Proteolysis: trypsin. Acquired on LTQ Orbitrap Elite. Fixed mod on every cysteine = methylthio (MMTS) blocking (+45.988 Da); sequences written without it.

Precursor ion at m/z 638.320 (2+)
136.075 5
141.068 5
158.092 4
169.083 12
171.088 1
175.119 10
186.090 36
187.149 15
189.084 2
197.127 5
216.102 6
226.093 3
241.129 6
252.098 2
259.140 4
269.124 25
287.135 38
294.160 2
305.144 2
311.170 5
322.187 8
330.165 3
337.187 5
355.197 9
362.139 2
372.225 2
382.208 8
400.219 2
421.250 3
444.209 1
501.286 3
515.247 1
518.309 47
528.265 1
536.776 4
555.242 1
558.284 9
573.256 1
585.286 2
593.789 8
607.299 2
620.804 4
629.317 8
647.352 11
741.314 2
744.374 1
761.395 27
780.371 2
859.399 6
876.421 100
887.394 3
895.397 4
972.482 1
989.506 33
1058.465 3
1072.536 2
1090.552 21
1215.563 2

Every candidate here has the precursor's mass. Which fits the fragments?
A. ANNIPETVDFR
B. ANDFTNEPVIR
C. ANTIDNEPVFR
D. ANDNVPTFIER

Candidate C, ANTIDNEPVFR.

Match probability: 99%
Fragment annotation:
mz,ion
876.421,y7
518.309,y4
287.135,b3
186.090,b2
989.506,y8
761.395,y6
269.124,b3-H2O
1090.552,y9
647.352,y5
175.119,y1
629.317,parent-H2O(2+)
322.187,y2
382.208,b4-H2O
859.399,y7-NH3
197.127,internal PV
259.140,a3
536.776,y9-H2O(2+)
158.092,a2
330.165,internal TID
501.286,y4-NH3
1072.536,y9-H2O
372.225,a4
400.219,b4
515.247,b5
444.209,internal NTID
744.374,y6-NH3
972.482,y8-NH3